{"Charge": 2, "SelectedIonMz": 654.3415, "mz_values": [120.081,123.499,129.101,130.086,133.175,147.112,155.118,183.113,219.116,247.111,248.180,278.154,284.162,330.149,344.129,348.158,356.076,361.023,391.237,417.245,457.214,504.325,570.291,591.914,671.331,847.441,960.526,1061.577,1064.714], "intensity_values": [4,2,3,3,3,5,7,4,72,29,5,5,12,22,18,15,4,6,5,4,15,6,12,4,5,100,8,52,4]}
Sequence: M(+15.99)VTLPMDILMK - 99%
Error: -1.1 ppm | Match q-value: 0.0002 | Neutral mass: 1306.668 Da
Matched peaks:
147.112  y1
278.154  y2
391.237  y3
504.325  y4
847.441  y7
960.526  y8
1061.577  y9
247.111  b2
348.158  b3
129.101  y1-18
130.086  y1-17
183.113  b2-64
284.162  b3-64
330.149  b3-18
671.331  b6-18
219.116  a2
344.129  int(PMD)
457.214  int(LPMD)
570.291  int(PMDIL)

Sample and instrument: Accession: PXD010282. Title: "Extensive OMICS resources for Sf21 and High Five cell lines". Organisms in this study: Spodoptera frugiperda and Trichoplusia ni. The digesting enzyme was trypsin. Peaks come from MaxQuant's processed lists, in which most multiply charged fragments are given as 1+.